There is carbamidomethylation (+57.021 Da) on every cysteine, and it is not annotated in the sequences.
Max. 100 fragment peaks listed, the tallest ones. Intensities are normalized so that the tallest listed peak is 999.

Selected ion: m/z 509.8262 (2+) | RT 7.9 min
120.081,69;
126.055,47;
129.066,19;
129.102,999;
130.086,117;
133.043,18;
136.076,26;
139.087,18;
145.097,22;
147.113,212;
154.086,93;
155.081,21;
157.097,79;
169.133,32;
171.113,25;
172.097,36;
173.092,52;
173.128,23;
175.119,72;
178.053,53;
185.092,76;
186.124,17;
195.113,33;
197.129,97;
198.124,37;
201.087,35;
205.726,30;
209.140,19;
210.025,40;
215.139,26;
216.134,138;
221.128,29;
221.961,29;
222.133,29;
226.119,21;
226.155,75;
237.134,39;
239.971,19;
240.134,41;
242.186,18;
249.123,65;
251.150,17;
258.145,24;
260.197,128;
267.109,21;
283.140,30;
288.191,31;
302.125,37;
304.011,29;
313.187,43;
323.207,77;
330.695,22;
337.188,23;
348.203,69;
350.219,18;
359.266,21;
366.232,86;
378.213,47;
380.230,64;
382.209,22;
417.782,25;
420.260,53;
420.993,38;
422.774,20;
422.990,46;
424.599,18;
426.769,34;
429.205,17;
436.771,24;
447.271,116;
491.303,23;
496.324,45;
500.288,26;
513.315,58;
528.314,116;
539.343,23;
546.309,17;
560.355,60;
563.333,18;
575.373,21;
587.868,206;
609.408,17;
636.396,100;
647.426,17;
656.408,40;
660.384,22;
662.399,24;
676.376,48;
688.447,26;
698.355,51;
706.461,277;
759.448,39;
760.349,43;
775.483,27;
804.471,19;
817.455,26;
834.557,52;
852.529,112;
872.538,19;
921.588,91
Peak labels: y_1-H2O (129.102), y_1-NH3 (130.086), y_1 (147.113), a_2 (157.097), b_2 (185.092), y_2-H2O (242.186), y_2 (260.197), b_3 (313.187), b_6^2+ (330.695), PLH internal (348.203), LHV internal (350.219), y_3 (359.266), b_7^2+ (380.230), y_7^2+ (417.782), b_8^2+ (436.771), PLHV internal (447.271), y_4 (496.324), PLHVI internal (560.355), y_5 (609.408), b_6 (660.384), y_6 (706.461), b_7 (759.448), y_7 (834.557), b_8 (872.538), y_8 (921.588)
Leading candidate: PSKPLHVIK
Confidence: 0.99
Calculated mass: 1017.6335 Da
Bonds covered: 8 of 8
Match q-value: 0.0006
Measured neutral mass: 1017.638 Da
Peptide ends: one end was not made by the enzyme
Order not fixed by the main ion series: none

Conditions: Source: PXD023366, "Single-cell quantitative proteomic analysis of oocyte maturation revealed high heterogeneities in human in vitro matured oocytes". Organism of origin: Homo sapiens. Digest: trypsin. Spectra were acquired by HCD fragmentation; the instrument was Q Exactive HF.